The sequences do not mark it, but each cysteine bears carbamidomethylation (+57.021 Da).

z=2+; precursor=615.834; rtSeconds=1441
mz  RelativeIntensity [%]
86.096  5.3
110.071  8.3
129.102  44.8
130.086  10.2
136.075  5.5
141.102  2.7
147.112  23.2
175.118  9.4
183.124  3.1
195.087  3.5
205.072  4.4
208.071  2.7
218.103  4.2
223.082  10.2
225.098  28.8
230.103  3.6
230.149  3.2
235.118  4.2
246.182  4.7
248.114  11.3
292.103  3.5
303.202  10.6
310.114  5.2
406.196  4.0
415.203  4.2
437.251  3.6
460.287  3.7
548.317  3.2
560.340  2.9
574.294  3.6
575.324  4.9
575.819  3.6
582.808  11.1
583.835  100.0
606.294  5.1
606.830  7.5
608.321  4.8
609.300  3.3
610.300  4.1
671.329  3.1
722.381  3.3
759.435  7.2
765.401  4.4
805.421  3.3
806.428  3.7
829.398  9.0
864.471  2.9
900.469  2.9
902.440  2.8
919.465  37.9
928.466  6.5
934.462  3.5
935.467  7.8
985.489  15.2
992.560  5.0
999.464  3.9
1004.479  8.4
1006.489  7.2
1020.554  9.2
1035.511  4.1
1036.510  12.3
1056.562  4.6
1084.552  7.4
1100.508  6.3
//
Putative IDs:
  [Delta:H(2)C(2)]-RNM[Oxidation]LNTGVGVK 0.75
Observed mass: 1229.653 Da
Explained peaks: 147.11 is y1+, 246.18 is y2+, 303.20 is y3+, 230.15 is y5++, 560.34 is y6+, 183.12 is b1+, 671.33 is b5+, 829.40 is b7+, 415.20 is b7++, 928.47 is b8+, 985.49 is b9+, 1084.55 is b10+, 129.10 is y1-H2O+, 130.09 is y1-NH3+, 765.40 is b7-CH4SO+, 406.20 is b7-H2O++, 864.47 is b8-CH4SO+, 1020.55 is b10-CH4SO+, 900.47 is a8+, 1056.56 is a10+, 583.84 is prec-CH4SO++, 606.83 is prec-H2O++, 86.10 is imm L/I

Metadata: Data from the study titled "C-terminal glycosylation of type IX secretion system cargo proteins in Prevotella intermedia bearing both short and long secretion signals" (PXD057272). Organism: Prevotella intermedia ATCC 25611 = DSM 20706. Peptides were generated by digestion with trypsin. Run on Orbitrap Fusion Lumos.